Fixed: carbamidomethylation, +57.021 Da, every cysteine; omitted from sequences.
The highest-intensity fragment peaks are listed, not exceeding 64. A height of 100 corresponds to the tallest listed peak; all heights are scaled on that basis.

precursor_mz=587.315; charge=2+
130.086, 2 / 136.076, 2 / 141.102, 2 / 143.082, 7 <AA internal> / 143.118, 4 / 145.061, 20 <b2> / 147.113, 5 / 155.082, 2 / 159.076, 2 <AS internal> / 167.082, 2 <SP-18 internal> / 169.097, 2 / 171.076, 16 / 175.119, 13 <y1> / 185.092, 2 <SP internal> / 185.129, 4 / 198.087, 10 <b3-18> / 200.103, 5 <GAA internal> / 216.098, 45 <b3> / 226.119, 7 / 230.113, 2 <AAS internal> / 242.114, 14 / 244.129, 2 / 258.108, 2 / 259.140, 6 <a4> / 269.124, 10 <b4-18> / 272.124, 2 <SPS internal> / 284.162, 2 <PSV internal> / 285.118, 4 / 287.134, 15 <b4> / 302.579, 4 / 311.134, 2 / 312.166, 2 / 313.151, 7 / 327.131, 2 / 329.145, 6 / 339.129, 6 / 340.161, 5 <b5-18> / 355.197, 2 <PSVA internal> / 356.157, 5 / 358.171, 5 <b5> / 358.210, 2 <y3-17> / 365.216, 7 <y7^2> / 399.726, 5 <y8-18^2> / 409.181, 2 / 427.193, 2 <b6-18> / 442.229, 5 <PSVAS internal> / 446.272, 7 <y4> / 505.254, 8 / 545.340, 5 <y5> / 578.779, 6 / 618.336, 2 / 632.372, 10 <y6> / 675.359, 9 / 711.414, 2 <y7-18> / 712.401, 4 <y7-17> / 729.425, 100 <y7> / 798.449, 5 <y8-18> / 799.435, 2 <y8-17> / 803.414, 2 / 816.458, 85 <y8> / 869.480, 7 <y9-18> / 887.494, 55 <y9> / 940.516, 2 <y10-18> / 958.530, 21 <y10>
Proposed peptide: SGAAASPSVASIR
Confidence in the match: 99%
Mods: none | Formula: C48H84N16O18 | Calculated mass: 1172.6149 Da | Matched intensity: 78% | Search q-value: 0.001 | Protein's organism: Cajanus cajan | Residues whose order the peaks leave open: S1-G2, A10-I12

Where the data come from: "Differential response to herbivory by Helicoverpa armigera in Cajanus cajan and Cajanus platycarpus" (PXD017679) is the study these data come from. Species of origin: Cajanus cajan. Sample conditions: material: leaf. Protease for the digest: trypsin. Spectra were acquired on Q Exactive HF.